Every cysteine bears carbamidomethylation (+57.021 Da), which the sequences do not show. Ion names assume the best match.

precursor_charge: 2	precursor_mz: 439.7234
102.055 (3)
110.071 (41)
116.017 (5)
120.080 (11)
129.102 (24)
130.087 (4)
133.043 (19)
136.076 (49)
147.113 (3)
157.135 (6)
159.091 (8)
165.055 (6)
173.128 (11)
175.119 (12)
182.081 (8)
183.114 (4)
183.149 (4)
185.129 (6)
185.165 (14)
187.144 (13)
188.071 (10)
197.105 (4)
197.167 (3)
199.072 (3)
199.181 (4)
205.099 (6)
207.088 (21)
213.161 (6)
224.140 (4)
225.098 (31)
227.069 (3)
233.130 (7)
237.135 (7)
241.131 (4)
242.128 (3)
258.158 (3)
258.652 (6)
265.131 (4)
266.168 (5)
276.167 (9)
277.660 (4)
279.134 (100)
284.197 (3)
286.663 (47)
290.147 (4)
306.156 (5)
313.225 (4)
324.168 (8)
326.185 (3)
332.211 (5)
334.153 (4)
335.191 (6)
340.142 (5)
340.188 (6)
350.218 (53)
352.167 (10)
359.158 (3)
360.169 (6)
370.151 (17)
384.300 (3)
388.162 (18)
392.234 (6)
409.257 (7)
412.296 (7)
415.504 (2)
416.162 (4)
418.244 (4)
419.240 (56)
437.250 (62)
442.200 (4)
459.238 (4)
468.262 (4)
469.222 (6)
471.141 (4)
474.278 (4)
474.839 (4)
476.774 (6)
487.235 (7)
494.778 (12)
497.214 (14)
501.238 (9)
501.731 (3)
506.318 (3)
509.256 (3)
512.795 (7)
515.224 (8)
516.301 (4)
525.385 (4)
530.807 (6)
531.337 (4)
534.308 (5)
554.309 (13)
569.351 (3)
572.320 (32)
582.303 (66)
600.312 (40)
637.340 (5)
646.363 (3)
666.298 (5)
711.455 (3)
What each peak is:
* 182.081 = y1
* 279.134 = y2
* 442.200 = y3
* 666.298 = y5
* 213.161 = b2
* 350.218 = b3
* 437.250 = b4
* 600.312 = b5
* 332.211 = b3-H2O
* 419.240 = b4-H2O
* 582.303 = b5-H2O
* 340.188 = b6-H2O^2
* 185.165 = a2
* 409.257 = a4
* 572.320 = a5
* 197.105 = internal HS-CO
* 207.088 = internal HS-H2O
* 225.098 = internal HS
* 237.135 = internal VH
* 306.156 = internal VHS-H2O
* 324.168 = internal VHS
* 370.151 = internal HSY-H2O
* 388.162 = internal HSY
* 110.071 = immonium H
* 136.076 = immonium Y
Peptide candidates: {"LVHSYPY": "strong, 85%"}
Molecular formula: C43H59N9O11 | Theoretical neutral mass: 877.4334 Da | Precursor error: -1.3 ppm | Share of listed intensity explained: 58% | Specificity: one end was not made by the enzyme | Order not shown by the fragments: L1-V2

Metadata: Sampled organism(s): Homo sapiens. Recorded for this sample: strain: HEK293T; material: cells, anti-FLAG immunoprecipitate (DVL3 gel band); genotype: FLAG-DVL3 overexpression; treatment: CK1ε co-expression; extract: unenriched digest. Protease used: trypsin. Fragmentation was carried out by HCD, with LTQ Orbitrap Elite as the instrument.